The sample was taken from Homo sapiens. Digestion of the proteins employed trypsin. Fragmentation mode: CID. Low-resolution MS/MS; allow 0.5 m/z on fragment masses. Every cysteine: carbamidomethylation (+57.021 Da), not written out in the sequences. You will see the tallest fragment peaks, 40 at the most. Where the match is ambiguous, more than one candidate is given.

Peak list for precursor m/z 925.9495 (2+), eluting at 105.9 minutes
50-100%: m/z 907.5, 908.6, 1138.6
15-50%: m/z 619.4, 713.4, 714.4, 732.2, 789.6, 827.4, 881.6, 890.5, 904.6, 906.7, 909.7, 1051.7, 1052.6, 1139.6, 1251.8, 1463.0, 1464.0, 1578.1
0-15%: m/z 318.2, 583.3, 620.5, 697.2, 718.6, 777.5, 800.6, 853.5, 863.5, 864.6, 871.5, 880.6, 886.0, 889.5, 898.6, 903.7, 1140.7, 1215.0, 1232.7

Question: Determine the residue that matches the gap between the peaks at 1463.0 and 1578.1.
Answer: The distance between the peaks is 115.1, which fits the residue mass of aspartate (D), 115.0.

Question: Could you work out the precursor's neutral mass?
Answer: 1849.884 Da, which is the difference m/z − 1.00728 multiplied by 2.

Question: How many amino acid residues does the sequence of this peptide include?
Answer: Residues: 17.

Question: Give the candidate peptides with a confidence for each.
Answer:
#1 LCDPNLSFDAVTTVGNK, almost certain

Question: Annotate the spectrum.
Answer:
1138.6 y11
1464.0 y14 isotope
1463.0 y14
1139.6 y11 isotope
1578.1 y15
789.6 y8
619.4 y6
732.2 y14^2
713.4 b6
1051.7 y10
904.6 y9
1052.6 y10 isotope
1251.8 y12
318.2 y3
718.6 y7
1232.7 b11
800.6 b7
583.3 b5-NH3
620.5 y6 isotope

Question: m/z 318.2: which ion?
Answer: m/z: 318.2 | Ion: y3 | Description: the last 3 residues (GNK), charge 1+

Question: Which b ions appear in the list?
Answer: b6, b7 and b11.